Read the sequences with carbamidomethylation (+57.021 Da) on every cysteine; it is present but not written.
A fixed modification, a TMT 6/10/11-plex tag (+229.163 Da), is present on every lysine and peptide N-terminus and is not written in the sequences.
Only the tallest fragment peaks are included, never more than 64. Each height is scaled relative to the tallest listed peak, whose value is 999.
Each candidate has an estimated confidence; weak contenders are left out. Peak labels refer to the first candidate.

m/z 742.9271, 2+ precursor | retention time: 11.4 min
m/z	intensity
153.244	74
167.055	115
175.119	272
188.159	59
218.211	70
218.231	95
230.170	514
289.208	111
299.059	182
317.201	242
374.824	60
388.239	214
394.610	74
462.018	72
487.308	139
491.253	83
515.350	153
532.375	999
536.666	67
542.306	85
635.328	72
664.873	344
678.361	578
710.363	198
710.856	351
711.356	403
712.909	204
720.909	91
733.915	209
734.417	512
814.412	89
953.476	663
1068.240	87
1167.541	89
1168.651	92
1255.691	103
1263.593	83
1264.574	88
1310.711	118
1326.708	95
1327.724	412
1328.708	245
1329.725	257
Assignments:
  175.119 y1 +R
  532.375 y2 +K
  1168.651 y8
  317.201 b1 +S
  388.239 b2 +A
  487.308 b3 +V
  953.476 b7
  515.350 y2-NH3
  289.208 a1
  733.915 precursor-H2O²⁺
  734.417 precursor-NH3²⁺
  230.170 tag ion
Possible peptides:
1. SAVTSYDKR: 98%
Modified residues: only the fixed ones | Calculated mass: 1483.8400 Da | Mass error: -0.3 ppm | Explained intensity: 45% | Bonds covered: 5 of 8 | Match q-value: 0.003 | Protein: Claudin (cldn3, Q98SR2) | Location: 203-211 | Protein's organism: Gallus gallus | Neutral mass: 1483.840 Da | Order taken from the database: T4-D7

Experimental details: The sample material stems from Gallus gallus. Sample conditions: strain: specific-pathogen-free chicken; material: bursa of Fabricius; fraction: 8. enzyme=trypsin. Instrument and fragmentation method: Q Exactive Plus, HCD.